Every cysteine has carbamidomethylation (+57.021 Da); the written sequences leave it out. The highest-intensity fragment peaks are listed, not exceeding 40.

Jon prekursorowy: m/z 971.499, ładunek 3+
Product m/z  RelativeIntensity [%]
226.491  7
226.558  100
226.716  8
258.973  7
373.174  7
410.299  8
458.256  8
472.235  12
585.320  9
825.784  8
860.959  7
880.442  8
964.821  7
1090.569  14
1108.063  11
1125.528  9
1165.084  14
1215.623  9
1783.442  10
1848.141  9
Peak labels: 373.174 -> b4, 458.256 -> y5-NH3, 585.320 -> b6, 880.442 -> y9, 1090.569 -> y11, 1108.063 -> y22 2+
Peptide matches: {"LSDGLVIIEVEGMHSGANPISGNFSLGAK": "low, 60%", "another sequence or form": "low, 40%"}
Observed mass: 2911.475 Da

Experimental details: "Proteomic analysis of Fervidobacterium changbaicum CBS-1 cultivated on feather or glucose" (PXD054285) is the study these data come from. Derived from Fervidobacterium changbaicum. The sample: strain: CBS-1; genome: CP026721. Proteins were proteolysed with trypsin. Which instrument? Orbitrap Exploris 480.